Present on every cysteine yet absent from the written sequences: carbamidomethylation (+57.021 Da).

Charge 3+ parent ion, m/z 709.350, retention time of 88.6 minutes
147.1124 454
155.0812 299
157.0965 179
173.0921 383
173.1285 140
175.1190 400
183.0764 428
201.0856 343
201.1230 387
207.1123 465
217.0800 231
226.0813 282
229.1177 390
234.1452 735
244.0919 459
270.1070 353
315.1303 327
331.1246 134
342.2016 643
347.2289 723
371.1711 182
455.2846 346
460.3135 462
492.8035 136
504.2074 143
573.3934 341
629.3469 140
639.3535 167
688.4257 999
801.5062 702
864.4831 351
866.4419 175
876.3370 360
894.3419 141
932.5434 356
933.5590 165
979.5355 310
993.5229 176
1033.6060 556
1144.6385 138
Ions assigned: [(147.1124, "y1"), (234.1452, "y2"), (347.2289, "y3"), (460.3135, "y4"), (573.3934, "y5"), (688.4257, "y6"), (801.5062, "y7"), (932.5434, "y8"), (1033.6060, "y9"), (201.0856, "b2"), (894.3419, "b8"), (1144.6385, "y10-NH3"), (183.0764, "b2-H2O"), (270.1070, "b3-H2O"), (504.2074, "b5-H2O"), (876.3370, "b8-H2O"), (173.0921, "a2"), (173.1285, "internal LS-CO"), (201.1230, "internal LS"), (217.0800, "internal SE"), (226.0813, "internal EN-H2O"), (229.1177, "internal ID"), (244.0919, "internal EN"), (315.1303, "internal NEA"), (331.1246, "internal SEN"), (342.2016, "internal IDI"), (455.2846, "internal IDIL")]
Best candidate: EASFSENEAQTMIDILLSK
Confidence: very strong
Mods: none
Molecular formula: C91H148N22O34S
Explained intensity: 78%
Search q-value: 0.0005
Species: Dreissena polymorpha
Order not shown by the fragments: E1-A2, S3-E8, A9-Q10

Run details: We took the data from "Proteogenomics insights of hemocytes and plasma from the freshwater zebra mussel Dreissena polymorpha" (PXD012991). The biological source of the sample is Dreissena polymorpha. Proteogenomic study of zebra mussel hemolymph combining RNA-seq-derived protein databases with shotgun proteomics to discover immune proteins in hemocytes and plasma. Four hemolymph-derived protein samples were analysed. Protein cleavage by trypsin. Acquisition was done on Q Exactive.